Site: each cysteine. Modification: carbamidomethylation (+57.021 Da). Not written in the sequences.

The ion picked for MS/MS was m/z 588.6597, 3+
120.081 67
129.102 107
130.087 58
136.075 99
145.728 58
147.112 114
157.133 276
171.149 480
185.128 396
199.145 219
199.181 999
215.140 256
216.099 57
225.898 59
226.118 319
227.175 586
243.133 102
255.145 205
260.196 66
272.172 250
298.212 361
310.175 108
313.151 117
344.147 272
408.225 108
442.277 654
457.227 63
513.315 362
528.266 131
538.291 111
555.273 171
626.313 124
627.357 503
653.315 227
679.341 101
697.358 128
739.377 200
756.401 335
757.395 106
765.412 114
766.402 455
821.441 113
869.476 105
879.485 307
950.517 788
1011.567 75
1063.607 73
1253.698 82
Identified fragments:
a2: 171.15
b2: 199.15
y2-NH3: 255.15
y2: 272.17
internal-PQS: 313.15
y4: 442.28
y5: 513.32
internal-PQSIEA: 626.31
y6: 627.36
y7-NH3: 739.38
y7: 756.40
y8: 869.48
y10: 1011.57
y12: 1253.70
Peptide call: VVPQSIEAALENAGLPR (secure, 99%)
Modifications: none | Molecular formula: C77H130N22O25 | Calculated monoisotopic mass: 1762.9577 Da | Cleavages seen: 9 of 16 | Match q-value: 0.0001 | Source protein: beta-ketoacyl-[acyl-carrier-protein] synthase III (LOC101249057, A0A3Q7GCR0) | Position in protein: 332-348
Likely interfering peptide: LLALIDDIYK, 2+, precursor 588.85. Ions: y1 147.11, b2 227.18, b3 298.21, y2 310.18, y4 538.29, y5 653.32, y6 766.40, y7 879.49, y8 950.52, y9 1063.61

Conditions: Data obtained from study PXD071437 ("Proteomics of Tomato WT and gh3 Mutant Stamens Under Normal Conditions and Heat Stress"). The biological material was derived from Solanum lycopersicum. Sample details: strain: Micro-Tom; material: stamens from 10 mm floral buds. Protease used: trypsin. Mass spectrometer used: Q Exactive.